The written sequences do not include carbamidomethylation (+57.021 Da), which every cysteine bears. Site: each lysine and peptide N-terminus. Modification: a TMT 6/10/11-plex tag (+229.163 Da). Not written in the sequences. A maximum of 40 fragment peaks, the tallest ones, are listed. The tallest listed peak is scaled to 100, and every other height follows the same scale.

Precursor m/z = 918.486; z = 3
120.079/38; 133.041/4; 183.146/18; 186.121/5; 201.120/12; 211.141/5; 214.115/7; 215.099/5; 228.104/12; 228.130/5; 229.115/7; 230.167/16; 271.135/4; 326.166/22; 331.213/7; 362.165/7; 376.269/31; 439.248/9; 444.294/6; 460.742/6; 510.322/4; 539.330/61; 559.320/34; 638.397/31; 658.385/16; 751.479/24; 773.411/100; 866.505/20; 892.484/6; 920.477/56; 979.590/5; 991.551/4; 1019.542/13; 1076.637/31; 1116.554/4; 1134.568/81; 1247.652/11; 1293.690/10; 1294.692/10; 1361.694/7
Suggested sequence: TIDVDFVDINVGCPIDLVYK, 0.99
PTMs: only the fixed ones | Intensity explained: 97% | Bonds covered: 18 of 19 | Organism: Mus musculus | Precursor neutral mass: 2752.436 Da
Fragment ions:
120.08	imm F
133.04	imm C(cam)
183.15	internal-PI-CO
186.12	internal-NV-CO
201.12	internal-ID-CO
211.14	internal-PI
214.12	internal-NV
215.10	internal-DV
228.13	internal-IN
229.12	internal-ID
230.17	whole tag
271.14	internal-NVG
326.17	internal-PID
331.21	b1+
362.17	internal-VDF
376.27	y1+
439.25	internal-PIDL
444.29	b2+
539.33	y2+
559.32	b3+
638.40	y3+
658.39	b4+
751.48	y4+
773.41	b5+
866.51	y5+
892.48	a6+
920.48	b6+
979.59	y6+
991.55	a7+
1019.54	b7+
1076.64	y7+
1116.55	b8-H2O+
1134.57	b8+
1247.65	b9+
1293.69	y9+
1294.69	y9+ M+1
1361.69	b10+

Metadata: organism=Mus musculus. Conditions of this sample: run type: fraction series; material: striatum; mixed conditions: vehicle + L-dopa and sitagliptin + L-dopa; fraction: fraction 05. Digested with trypsin. Setup: Orbitrap Exploris 240, HCD.